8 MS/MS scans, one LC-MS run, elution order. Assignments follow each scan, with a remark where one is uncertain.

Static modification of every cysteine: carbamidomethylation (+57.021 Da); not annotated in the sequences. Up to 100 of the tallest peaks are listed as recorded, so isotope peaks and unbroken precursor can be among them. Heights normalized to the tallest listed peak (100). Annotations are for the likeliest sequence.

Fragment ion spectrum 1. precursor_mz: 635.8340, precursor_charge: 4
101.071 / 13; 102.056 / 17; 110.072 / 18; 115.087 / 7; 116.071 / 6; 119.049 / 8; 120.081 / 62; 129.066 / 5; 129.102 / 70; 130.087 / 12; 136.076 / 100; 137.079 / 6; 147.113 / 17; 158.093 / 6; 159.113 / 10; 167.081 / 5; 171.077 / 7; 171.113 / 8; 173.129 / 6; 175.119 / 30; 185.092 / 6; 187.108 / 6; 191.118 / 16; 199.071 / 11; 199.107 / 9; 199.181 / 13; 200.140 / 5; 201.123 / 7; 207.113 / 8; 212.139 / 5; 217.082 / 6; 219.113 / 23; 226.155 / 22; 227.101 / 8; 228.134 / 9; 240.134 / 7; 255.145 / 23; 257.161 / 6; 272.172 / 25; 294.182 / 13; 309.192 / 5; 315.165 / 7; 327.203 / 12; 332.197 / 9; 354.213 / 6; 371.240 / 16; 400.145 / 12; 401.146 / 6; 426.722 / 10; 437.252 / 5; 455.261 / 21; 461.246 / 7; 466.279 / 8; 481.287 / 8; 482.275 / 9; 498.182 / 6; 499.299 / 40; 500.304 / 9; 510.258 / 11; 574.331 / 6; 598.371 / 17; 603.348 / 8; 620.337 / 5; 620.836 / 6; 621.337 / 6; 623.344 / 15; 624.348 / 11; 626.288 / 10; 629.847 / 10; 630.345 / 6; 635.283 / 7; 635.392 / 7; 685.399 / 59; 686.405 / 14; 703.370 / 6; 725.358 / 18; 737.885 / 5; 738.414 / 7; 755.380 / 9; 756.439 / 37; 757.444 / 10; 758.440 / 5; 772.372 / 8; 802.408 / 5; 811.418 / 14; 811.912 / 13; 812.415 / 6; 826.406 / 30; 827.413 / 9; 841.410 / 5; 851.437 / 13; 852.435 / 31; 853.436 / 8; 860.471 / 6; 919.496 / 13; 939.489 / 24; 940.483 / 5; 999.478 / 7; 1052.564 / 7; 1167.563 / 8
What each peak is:
175.119 → y1 +R
272.172 → y2 +P
371.240 → y3 +V
499.299 → y4 +Q
598.371 → y5 +V
685.399 → y6 +S
756.439 → y7 +A
919.496 → y8 +Y
199.107 → b2 +TP
327.203 → b3 +K
455.261 → b4 +Q
228.134 → b4^2
623.344 → b6 +PA
629.847 → b12^2
703.370 → b13^2 +F
811.418 → b15^2 +SE
158.093 → y1-NH3
255.145 → y2-NH3
354.213 → y3-NH3
481.287 → y4-H2O
482.275 → y4-NH3
738.414 → y7-H2O
725.358 → y13-NH3^2
309.192 → b3-H2O
437.252 → b4-H2O
620.836 → b12-H2O^2
737.885 → b14-H2O^2
802.408 → b15-H2O^2
171.113 → a2
159.113 → internal SV-CO
167.081 → internal PS-H2O
185.092 → internal PS
187.108 → internal SV
199.071 → internal SE-H2O
217.082 → internal SE
226.155 → internal PK
227.101 → internal PE
257.161 → internal KQ
315.165 → internal SVQ
620.337 → internal PAPKPE
101.071 → imm. Q
102.056 → imm. E
120.081 → imm. F
136.076 → imm. Y
137.079 → imm. Y+i
500.304 → y4+i
621.337 → b12-H2O^2+i
624.348 → b6+i
630.345 → b12^2+i
686.405 → y6+i
757.444 → y7+i
Suggested sequence: TPKQPAPKPEPSFSEYASVQVPR
Certainty: confident
Also possible: none close
Elemental formula: C115H178N30O35
Mass error: -0.1 ppm
Source protein: Tyrosine-protein phosphatase non-receptor type substrate 1 (SIRPA, P78324)
Organism: Homo sapiens

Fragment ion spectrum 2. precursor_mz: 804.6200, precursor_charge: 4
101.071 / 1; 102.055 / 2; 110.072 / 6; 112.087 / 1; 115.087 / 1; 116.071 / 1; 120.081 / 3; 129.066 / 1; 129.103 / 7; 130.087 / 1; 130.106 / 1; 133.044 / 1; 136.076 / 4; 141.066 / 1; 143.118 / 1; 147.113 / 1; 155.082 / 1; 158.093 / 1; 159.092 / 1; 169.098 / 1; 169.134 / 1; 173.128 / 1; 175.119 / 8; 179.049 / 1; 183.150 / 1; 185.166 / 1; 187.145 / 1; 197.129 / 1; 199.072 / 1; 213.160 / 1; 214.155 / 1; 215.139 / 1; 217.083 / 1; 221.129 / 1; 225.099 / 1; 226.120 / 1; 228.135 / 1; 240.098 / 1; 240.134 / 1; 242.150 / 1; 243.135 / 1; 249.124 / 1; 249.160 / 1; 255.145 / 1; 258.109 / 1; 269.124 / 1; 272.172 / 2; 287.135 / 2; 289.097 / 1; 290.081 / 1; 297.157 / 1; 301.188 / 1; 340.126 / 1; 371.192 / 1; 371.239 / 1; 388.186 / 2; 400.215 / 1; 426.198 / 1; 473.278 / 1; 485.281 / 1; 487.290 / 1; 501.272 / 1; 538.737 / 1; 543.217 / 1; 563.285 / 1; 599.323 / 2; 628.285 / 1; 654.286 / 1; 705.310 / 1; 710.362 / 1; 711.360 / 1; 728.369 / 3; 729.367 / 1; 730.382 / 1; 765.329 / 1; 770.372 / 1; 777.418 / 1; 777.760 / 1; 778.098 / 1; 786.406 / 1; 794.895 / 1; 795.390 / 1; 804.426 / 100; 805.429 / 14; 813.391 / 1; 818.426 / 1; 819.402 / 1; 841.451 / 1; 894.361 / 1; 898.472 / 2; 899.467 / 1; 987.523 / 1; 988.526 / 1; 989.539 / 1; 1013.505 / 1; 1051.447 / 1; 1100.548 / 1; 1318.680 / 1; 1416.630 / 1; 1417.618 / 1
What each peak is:
175.119 → y1 +R
272.172 → y2 +P
371.239 → y3 +V
485.281 → y4 +N
599.323 → y5 +N
728.369 → y6 +E
841.451 → y7 +I
898.472 → y8 +G
1013.505 → y9 +N(deam)
1100.548 → y10 +S
1417.618 → y13 +SDD
225.099 → b2 +HS
340.126 → b3 +D
654.286 → b6 +EGK
158.093 → y1-NH3
255.145 → y2-NH3
710.362 → y6-H2O
371.192 → internal EQI
101.071 → imm. Q
102.055 → imm. E
110.072 → imm. H
112.087 → imm. R-NH3
120.081 → imm. F
711.360 → y6-H2O+i
729.367 → y6+i
Suggested sequence: HSDEGKEFEQIEQLKSDDSN(deam)GIENNVPR
Certainty: confident
Also possible: none close
Elemental formula: C133H207N39O54
Mass error: -4.4 ppm
Source protein: Embigin (EMB, Q6PCB8)
Organism: Homo sapiens

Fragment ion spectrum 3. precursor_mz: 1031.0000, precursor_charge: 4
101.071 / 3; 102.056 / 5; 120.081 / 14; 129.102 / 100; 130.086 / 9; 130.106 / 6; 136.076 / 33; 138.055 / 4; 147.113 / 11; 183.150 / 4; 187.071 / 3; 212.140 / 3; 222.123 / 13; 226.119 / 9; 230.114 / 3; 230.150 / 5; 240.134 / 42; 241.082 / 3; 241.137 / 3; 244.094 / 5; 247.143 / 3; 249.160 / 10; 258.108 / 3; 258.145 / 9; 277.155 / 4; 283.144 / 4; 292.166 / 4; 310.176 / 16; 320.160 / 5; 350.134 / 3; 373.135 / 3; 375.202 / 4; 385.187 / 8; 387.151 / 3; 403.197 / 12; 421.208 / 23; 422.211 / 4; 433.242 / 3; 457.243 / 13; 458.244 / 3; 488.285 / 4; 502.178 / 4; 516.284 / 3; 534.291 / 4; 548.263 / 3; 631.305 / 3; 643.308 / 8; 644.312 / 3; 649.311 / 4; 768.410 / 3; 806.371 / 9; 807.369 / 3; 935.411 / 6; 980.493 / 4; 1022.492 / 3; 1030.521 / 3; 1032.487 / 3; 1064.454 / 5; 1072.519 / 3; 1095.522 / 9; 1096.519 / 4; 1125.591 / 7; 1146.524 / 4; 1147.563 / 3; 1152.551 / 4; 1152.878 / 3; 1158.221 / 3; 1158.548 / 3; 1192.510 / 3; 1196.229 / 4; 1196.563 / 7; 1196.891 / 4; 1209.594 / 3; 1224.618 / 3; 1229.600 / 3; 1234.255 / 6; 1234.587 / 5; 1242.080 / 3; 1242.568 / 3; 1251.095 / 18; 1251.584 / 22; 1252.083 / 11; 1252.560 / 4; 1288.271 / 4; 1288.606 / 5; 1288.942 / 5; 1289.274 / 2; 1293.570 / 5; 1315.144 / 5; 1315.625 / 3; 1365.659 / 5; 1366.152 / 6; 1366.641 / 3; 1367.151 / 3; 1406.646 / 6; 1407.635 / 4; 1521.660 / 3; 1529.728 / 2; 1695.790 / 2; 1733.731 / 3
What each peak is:
147.113 → y1 +K
310.176 → y2 +Y
457.243 → y3 +F
643.308 → y5 +GE
806.371 → y6 +Y
935.411 → y7 +E
1064.454 → y8 +E
1192.510 → y9 +Q
1293.570 → y10 +T
1406.646 → y11 +I
1521.660 → y12 +D
1733.731 → y14 +PD
1251.095 → y20^2
1315.144 → y21^2 +K
1365.659 → y22^2 +T
1196.229 → y29^3
1288.271 → y31^3 +YI
258.145 → b2 +EK
421.208 → b3 +Y
534.291 → b4 +I
649.311 → b5 +D
129.102 → y1-H2O
130.086 → y1-NH3
292.166 → y2-H2O
1242.080 → y20-H2O^2
240.134 → b2-H2O
403.197 → b3-H2O
516.284 → b4-H2O
631.305 → b5-H2O
102.056 → a1
230.150 → a2
187.071 → internal GE
230.114 → internal TQ
244.094 → internal DQ
249.160 → internal YI-CO
258.108 → internal QE
277.155 → internal YI
350.134 → internal EYG
373.135 → internal DQE
387.151 → internal QEE
502.178 → internal DQEE
768.410 → internal PIWTRN
101.071 → imm. Q
120.081 → imm. F
136.076 → imm. Y
130.106 → y1-H2O+i
241.137 → b2-H2O+i
422.211 → b3+i
458.244 → y3+i
644.312 → y5+i
807.369 → y6+i
1196.563 → y29^3+i
1196.891 → y29^3+2i
1288.606 → y31^3+i
1288.942 → y31^3+2i
1289.274 → y31^3+3i
1366.152 → y22^2+i
Suggested sequence: EKYIDQEELNKTKPIWTRNPDDITQEEYGEFYK picked at isotope +1
Certainty: leaning
Also possible: EKYIDQEELN(deam)KTKPIWTRNPDDITQEEYGEFYK [doubtful]
Source protein: Heat shock protein HSP 90-beta (HSP90AB1, P08238)
Organism: Homo sapiens

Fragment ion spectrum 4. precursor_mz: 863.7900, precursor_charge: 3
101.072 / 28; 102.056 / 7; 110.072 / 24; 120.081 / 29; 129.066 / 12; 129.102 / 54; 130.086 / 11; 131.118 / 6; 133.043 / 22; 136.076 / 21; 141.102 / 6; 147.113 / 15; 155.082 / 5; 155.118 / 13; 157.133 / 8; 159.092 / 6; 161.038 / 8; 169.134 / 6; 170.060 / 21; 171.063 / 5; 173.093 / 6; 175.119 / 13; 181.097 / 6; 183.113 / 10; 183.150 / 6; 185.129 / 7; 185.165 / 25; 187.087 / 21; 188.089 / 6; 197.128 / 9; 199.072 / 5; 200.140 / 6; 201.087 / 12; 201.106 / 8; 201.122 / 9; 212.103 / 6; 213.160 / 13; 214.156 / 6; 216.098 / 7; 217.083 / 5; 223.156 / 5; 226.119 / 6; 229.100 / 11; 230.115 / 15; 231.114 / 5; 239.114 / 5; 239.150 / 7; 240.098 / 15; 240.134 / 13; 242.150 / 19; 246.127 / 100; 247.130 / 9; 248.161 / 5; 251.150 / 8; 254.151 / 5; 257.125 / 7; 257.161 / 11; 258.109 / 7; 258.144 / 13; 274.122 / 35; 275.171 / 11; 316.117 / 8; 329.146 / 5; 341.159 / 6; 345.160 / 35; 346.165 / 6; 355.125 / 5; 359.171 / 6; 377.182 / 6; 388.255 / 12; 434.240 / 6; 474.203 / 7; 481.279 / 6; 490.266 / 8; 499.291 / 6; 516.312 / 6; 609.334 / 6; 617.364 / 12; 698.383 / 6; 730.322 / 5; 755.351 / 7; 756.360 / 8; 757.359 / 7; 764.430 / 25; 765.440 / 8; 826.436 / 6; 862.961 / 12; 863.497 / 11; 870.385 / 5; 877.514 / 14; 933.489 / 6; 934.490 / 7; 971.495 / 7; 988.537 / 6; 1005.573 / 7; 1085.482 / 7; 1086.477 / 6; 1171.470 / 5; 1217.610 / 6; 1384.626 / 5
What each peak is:
147.113 → y1 +K
275.171 → y2 +Q
388.255 → y3 +L
516.312 → y4 +Q
617.364 → y5 +T
764.430 → y6 +F
877.514 → y7 +I
1005.573 → y8 +Q
274.122 → b2 +CL
345.160 → b3 +A
474.203 → b4 +E
730.322 → b6 +QQ
971.495 → b8 +KL
129.102 → y1-H2O
130.086 → y1-NH3
257.161 → y2-H2O
258.144 → y2-NH3
499.291 → y4-NH3
988.537 → y8-NH3
133.043 → a1
246.127 → a2
329.146 → internal AEQ
359.171 → internal FTQ-H2O
377.182 → internal FTQ
490.266 → internal QIFT
101.072 → imm. Q
102.056 → imm. E
120.081 → imm. F
247.130 → a2+i
346.165 → b3+i
765.440 → y6+i
Suggested sequence: CLAEQQKLQQENLQIFTQLQK picked at isotope +1
Certainty: fairly confident
Also possible: none close
Elemental formula: C112H186N32O36S
Source protein: Serine/threonine-protein kinase Nek9 (NEK9, Q8TD19)
Organism: Homo sapiens

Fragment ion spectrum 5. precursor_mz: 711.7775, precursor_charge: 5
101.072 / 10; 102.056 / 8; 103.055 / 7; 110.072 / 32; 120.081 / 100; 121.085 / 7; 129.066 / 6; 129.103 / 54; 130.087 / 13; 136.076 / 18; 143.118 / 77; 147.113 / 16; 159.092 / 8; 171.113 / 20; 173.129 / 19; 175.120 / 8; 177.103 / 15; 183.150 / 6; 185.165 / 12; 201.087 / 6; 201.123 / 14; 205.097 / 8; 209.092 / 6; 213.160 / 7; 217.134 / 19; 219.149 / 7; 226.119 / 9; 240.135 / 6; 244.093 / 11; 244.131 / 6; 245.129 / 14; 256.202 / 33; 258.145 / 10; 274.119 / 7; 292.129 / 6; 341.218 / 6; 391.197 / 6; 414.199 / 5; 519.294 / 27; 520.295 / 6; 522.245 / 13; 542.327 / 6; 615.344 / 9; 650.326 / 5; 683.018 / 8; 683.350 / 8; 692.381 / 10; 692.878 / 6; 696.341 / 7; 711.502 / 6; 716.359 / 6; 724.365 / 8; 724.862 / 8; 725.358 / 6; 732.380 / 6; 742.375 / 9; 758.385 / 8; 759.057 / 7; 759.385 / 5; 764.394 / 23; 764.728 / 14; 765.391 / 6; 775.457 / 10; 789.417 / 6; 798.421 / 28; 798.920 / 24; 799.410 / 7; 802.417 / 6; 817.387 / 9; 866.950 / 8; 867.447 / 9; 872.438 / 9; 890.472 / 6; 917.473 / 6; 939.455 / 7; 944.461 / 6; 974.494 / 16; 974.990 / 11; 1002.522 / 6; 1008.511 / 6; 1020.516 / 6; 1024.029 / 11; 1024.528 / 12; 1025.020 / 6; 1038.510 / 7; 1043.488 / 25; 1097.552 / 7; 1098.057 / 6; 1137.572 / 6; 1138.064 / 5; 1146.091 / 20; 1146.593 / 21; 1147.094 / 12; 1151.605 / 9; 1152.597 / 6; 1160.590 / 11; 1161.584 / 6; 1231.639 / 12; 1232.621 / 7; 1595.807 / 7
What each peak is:
147.113 → y1 +K
615.344 → y5
872.438 → y7 +PC
692.381 → y11^2
798.421 → y13^2 +PD
866.950 → y14^2 +H
917.473 → y15^2 +T
974.494 → y16^2 +N
1024.029 → y17^2 +V
683.018 → y17^3
1146.091 → y19^2 +PF
764.394 → y19^3
171.113 → b2 +IG
1151.605 → b11
129.103 → y1-H2O
130.087 → y1-NH3
258.145 → y2-H2O
789.417 → y13-H2O^2
143.118 → a2
173.129 → internal TV-CO
177.103 → internal GF-CO
185.165 → internal VL-CO
201.123 → internal TV
205.097 → internal GF
213.160 → internal VL
217.134 → internal PF-CO
244.131 → internal DK
245.129 → internal PF
274.119 → internal FGS-H2O
292.129 → internal FGS
391.197 → internal GSFV
696.341 → internal PFVNTH
102.056 → imm. E
110.072 → imm. H
120.081 → imm. F
121.085 → imm. F+i
683.350 → y17^3+i
692.878 → y11^2+i
764.728 → y19^3+i
798.920 → y13^2+i
867.447 → y14^2+i
974.990 → y16^2+i
1024.528 → y17^2+i
1146.593 → y19^2+i
1147.094 → y19^2+2i
Suggested sequence: IGFGSFVDKTVLPFVNTHPDKLRNPCPNKEK
Certainty: fairly confident
Also possible: none close
Elemental formula: C161H252N44O45S
Mass error: +0.2 ppm
Source protein: Integrin beta-2 (ITGB2, P05107)
Organism: Homo sapiens

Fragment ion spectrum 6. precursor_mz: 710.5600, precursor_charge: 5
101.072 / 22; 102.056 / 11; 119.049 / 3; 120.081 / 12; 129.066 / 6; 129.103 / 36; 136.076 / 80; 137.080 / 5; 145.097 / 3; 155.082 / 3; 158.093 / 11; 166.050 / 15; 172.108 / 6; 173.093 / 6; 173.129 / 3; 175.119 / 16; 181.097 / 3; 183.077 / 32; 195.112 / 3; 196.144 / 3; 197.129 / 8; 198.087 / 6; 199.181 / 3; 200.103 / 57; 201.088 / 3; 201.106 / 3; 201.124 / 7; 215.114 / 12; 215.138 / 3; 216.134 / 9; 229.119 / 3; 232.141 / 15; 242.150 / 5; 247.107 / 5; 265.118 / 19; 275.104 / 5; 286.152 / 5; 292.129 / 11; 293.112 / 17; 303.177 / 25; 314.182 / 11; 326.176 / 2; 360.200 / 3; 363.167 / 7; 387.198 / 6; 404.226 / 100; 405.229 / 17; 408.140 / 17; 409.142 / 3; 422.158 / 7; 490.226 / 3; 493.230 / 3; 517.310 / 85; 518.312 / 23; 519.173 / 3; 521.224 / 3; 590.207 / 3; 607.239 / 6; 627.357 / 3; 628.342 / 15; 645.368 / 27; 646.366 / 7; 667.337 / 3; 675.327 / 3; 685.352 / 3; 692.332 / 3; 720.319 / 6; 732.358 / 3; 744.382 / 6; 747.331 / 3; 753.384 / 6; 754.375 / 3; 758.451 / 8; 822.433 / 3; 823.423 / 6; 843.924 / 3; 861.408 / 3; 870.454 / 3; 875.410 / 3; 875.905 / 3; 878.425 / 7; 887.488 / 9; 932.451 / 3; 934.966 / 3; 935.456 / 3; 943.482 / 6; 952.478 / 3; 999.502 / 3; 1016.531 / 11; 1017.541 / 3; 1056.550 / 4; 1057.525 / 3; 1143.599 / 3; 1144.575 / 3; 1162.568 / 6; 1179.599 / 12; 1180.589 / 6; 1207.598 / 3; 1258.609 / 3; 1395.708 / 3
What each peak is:
175.119 → y1 +R
232.141 → y2 +G
303.177 → y3 +A
404.226 → y4 +T
517.310 → y5 +I
645.368 → y6 +Q
758.451 → y7 +L
887.488 → y8 +E
1016.531 → y9 +E
1179.599 → y10 +Y
943.482 → y16^2
1207.598 → y21^2
200.103 → b2 +AQ
363.167 → b3 +Y
607.239 → b5 +ED
720.319 → b6 +I
667.337 → b12^2
875.410 → b16^2
158.093 → y1-NH3
215.114 → y2-NH3
286.152 → y3-NH3
387.198 → y4-NH3
627.357 → y6-H2O
628.342 → y6-NH3
314.182 → y6-H2O^2
870.454 → y8-NH3
999.502 → y9-NH3
1162.568 → y10-NH3
753.384 → y13-NH3^2
934.966 → y16-NH3^2
183.077 → b2-NH3
590.207 → b5-NH3
172.108 → a2
129.066 → internal AG
145.097 → internal TA-CO
155.082 → internal TA-H2O
173.093 → internal TA
173.129 → internal SL-CO
197.129 → internal IT-H2O
201.088 → internal AE
201.124 → internal SL
215.138 → internal IT
216.134 → internal KS
229.119 → internal DI
242.150 → internal LQ
265.118 → internal YE-CO
275.104 → internal YE-H2O
292.129 → internal QY
293.112 → internal YE
408.140 → internal YED
422.158 → internal YEE
493.230 → internal ESLY
521.224 → internal YEDI
101.072 → imm. Q
102.056 → imm. E
136.076 → imm. Y
137.080 → imm. Y+i
201.106 → b2+i
405.229 → y4+i
409.142 → internal YED+i
518.312 → y5+i
646.366 → y6+i
875.905 → b16^2+i
1017.541 → y9+i
Suggested sequence: AQYEDIAQKSKAEAESLYQSKYEELQITAGR picked at isotope +1
Certainty: fairly confident
Also possible: AQYEDIAQ(deam)KSKAEAESLYQSKYEELQITAGR [doubtful]
Elemental formula: C154H243N41O55
Source protein: Keratin, type II cytoskeletal 1 (KRT1, P04264)
Organism: Homo sapiens

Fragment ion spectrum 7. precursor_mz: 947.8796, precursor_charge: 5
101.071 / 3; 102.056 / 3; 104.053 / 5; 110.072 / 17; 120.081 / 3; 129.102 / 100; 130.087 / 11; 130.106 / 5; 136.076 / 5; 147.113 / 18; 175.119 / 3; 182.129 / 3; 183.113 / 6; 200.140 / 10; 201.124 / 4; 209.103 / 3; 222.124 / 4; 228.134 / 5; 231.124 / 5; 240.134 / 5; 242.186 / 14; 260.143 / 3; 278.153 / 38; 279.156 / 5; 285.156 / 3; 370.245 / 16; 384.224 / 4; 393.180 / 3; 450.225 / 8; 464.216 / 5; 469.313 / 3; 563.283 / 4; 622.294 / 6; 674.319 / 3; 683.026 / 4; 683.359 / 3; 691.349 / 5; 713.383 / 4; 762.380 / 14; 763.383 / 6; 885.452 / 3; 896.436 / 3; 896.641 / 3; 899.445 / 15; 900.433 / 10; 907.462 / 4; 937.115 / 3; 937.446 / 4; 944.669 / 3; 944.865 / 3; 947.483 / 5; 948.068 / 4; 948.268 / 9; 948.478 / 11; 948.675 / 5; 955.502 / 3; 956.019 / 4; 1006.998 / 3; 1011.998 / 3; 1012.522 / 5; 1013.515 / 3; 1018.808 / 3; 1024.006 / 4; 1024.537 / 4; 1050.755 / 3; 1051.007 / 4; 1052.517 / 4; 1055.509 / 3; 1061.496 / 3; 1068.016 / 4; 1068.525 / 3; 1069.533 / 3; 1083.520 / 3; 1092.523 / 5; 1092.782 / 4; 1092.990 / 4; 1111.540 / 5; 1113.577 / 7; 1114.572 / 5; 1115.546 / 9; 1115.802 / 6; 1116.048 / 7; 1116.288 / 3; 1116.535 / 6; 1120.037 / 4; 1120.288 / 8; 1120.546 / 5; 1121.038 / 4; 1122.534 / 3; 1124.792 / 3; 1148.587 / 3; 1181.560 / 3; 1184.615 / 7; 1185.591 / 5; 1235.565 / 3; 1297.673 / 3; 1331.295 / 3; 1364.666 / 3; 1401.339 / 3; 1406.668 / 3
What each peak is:
147.113 → y1 +K
278.153 → y2 +M
393.180 → y3 +D
464.216 → y4 +A
563.283 → y5 +V
691.349 → y6 +Q
762.380 → y7 +A
899.445 → y8 +H
450.225 → y8^2
1012.522 → y9 +L
1113.577 → y10 +T
1184.615 → y11 +A
1297.673 → y12 +I
955.502 → y17^2
683.026 → y18^3 +H
242.186 → b2 +LK
370.245 → b3 +Q
469.313 → b4 +V
713.383 → b6 +ED
1116.535 → b18^2
129.102 → y1-H2O
130.087 → y1-NH3
260.143 → y2-H2O
674.319 → y6-NH3
101.071 → imm. Q
102.056 → imm. E
104.053 → imm. M
110.072 → imm. H
120.081 → imm. F
130.106 → y1-H2O+i
279.156 → y2+i
683.359 → y18^3+i
763.383 → y7+i
1114.572 → y10+i
Suggested sequence: LKQVEDEKNSFREQLEEEEEAKHNLEKQIATLHAQVADMK
Certainty: confident
Also possible: none close
Elemental formula: C202H328N58O71S
Mass error: +1.2 ppm
Source protein: Myosin-9 (MYH9, P35579)
Organism: Homo sapiens

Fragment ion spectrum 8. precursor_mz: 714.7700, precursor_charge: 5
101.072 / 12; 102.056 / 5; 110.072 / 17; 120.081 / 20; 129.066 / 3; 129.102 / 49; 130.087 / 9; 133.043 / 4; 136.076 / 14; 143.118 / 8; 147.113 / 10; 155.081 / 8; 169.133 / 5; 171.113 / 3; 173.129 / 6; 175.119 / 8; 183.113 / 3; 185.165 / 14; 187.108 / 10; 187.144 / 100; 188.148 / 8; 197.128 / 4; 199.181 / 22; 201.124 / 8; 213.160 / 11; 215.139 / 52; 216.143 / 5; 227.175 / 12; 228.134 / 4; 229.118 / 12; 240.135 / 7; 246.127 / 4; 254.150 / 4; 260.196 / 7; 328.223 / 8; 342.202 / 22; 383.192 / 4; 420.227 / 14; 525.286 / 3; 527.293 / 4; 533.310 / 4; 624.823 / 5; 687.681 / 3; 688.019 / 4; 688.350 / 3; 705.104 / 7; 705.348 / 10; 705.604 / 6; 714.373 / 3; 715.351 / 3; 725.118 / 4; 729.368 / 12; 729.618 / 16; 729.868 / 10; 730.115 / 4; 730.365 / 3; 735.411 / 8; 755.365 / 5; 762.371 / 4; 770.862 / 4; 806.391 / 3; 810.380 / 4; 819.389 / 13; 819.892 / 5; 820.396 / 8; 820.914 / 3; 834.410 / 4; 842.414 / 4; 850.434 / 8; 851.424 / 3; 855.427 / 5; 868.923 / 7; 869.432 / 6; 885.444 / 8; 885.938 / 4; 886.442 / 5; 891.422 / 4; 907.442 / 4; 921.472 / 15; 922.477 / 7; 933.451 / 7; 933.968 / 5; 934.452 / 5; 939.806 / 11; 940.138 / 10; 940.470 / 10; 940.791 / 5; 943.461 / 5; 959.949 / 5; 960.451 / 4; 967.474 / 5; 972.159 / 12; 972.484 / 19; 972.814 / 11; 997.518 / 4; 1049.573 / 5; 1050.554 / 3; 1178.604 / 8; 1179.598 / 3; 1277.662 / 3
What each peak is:
147.113 → y1 +K
260.196 → y2 +L
420.227 → y3 +C
533.310 → y4 +I
735.411 → y6 +TT
850.434 → y7 +D
921.472 → y8 +A
1049.573 → y9 +K
525.286 → y9^2
1178.604 → y10 +E
1277.662 → y11 +V
891.422 → y15^2
959.949 → y16^2 +H
215.139 → b2 +TL
328.223 → b3 +I
129.102 → y1-H2O
130.087 → y1-NH3
197.128 → b2-H2O
187.144 → a2
254.150 → internal PGV
342.202 → internal ILD
383.192 → internal PGVE
101.072 → imm. Q
102.056 → imm. E
110.072 → imm. H
120.081 → imm. F
133.043 → imm. C(cam)
188.148 → a2+i
216.143 → b2+i
922.477 → y8+i
960.451 → y16^2+i
1179.598 → y10+i
Suggested sequence: TLILDVPPGVEKFQ(deam)LHDCTQVEKADTTICLK
Certainty: fairly confident
Also possible: TLILDVPPGVEKFQLHDCTQVEKADTTICLK picked at isotope +1 [doubtful]
A deamidated peptide is hard to tell from a heavier isotope of the unmodified one.
Elemental formula: C157H257N39O51S2
Mass error: -0.6 ppm
Source protein: Receptor-type tyrosine-protein phosphatase C (PTPRC, P08575)
Organism: Homo sapiens

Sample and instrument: The material is from Homo sapiens. Sample conditions: material: peripheral blood mononuclear cells; treatment: untreated control; extract: cytoplasmic proteins; method: LC-MS/MS, Q Exactive. Protease: trypsin. Precursor fragmentation: HCD.